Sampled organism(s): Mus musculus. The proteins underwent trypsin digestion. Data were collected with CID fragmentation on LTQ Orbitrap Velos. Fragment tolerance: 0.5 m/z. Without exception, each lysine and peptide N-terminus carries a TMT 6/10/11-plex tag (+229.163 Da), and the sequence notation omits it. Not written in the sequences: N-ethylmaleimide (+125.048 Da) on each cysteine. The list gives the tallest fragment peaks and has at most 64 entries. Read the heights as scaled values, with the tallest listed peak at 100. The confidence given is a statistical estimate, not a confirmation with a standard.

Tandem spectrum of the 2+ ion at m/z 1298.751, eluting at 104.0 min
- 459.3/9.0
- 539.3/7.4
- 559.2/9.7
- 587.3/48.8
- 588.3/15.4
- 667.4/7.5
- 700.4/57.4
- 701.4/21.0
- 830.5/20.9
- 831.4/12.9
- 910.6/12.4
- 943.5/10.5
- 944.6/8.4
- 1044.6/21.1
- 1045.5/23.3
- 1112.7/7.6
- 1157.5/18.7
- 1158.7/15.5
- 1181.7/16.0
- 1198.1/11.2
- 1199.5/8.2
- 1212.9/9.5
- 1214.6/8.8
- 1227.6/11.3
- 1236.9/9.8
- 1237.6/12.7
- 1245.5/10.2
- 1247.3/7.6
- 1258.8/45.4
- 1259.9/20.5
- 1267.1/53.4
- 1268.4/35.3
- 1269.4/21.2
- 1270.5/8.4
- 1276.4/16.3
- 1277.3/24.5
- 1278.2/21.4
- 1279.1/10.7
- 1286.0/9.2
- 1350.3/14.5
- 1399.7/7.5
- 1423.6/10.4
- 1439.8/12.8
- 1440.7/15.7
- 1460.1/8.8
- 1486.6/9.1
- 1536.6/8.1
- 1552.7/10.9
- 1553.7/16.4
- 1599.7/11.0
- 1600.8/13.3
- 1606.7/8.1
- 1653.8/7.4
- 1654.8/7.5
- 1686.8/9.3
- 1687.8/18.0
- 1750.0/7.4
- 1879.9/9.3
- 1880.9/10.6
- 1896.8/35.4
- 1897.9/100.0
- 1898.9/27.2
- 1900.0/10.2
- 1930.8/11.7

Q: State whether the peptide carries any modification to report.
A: No reportable modification.

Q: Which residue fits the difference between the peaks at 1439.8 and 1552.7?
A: Gap 112.9: leucine or isoleucine (L/I), residue mass 113.1.

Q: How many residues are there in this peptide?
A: Number of residues: 19.

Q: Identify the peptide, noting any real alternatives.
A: {"SAAQLPLSNSLQLTLYQYK": "almost certain, 99%"}

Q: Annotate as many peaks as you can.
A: 539.3 is y2 +YK, 667.4 is y3 +Q, 830.5 is y4 +Y, 943.5 is y5 +L, 1044.6 is y6 +T, 1896.8 is y14, 459.3 is b3 +SAA, 587.3 is b4 +Q, 700.4 is b5 +L, 910.6 is b7 +PL, 1439.8 is b12, 1552.7 is b13 +L, 1653.8 is b14 +T, 1181.7 is b10-NH3, 1750.0 is b15-NH3, 559.2 is a4, 588.3 is b4 M+1, 701.4 is b5 M+1, 831.4 is y4 M+1, 1654.8 is b14 M+1